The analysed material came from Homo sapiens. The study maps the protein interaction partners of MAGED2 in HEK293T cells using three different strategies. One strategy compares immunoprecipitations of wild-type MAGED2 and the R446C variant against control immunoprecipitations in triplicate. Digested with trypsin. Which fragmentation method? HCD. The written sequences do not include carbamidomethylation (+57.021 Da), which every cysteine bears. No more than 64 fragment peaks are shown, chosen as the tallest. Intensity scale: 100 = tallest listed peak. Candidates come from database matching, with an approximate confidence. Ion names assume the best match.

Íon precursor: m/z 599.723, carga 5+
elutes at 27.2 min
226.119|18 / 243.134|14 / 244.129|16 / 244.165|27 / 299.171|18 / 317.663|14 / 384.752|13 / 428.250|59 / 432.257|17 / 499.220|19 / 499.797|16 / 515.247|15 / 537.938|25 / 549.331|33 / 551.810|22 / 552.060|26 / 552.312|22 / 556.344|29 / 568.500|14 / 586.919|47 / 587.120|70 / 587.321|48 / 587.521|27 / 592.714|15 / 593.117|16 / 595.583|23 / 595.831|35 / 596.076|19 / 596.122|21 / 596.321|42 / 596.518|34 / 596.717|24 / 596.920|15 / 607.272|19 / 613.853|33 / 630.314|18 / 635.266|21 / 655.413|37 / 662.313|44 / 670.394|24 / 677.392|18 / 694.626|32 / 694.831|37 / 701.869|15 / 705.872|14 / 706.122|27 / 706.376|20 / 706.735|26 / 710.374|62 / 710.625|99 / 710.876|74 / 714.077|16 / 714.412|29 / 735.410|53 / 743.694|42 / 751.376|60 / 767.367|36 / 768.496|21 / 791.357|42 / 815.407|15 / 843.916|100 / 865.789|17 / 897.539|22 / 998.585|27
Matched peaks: 244.17 = y2; 428.25 = y4; 556.34 = y5; 655.41 = y6; 768.50 = y7; 384.75 = y7++; 897.54 = y8; 998.59 = y9; 499.80 = y9++; 549.33 = y10++; 613.85 = y11++; 670.39 = y12++; 677.39 = y18+++; 735.41 = y20+++; 865.79 = y23+++; 568.50 = y25^5; 515.25 = b5; 662.31 = b6; 791.36 = b7; 244.13 = a3; 586.92 = precursor-CH4SO^5; 596.12 = precursor-H2O^5; 587.12 = precursor-CH4SO^5 13C; 587.32 = precursor-CH4SO^5 13C2; 587.52 = precursor-CH4SO^5 13C3; 596.32 = precursor-H2O^5 13C; 596.52 = precursor-H2O^5 13C2; 596.72 = precursor-H2O^5 13C3
Possible sequences:
* GVDKDFESSSM[Oxidation]KISKLEVTEIVKPSPK - 99%
Modifications: oxidation on M11; Molecular formula: C131H220N32O45S; Monoisotopic mass: 2993.5631 Da; Backbone bonds with an ion: 16 of 26; Protein's organism: Homo sapiens; Order not fixed by the main ion series: G1-V2, D3-K4, S10-K15, P24-S25, P26-K27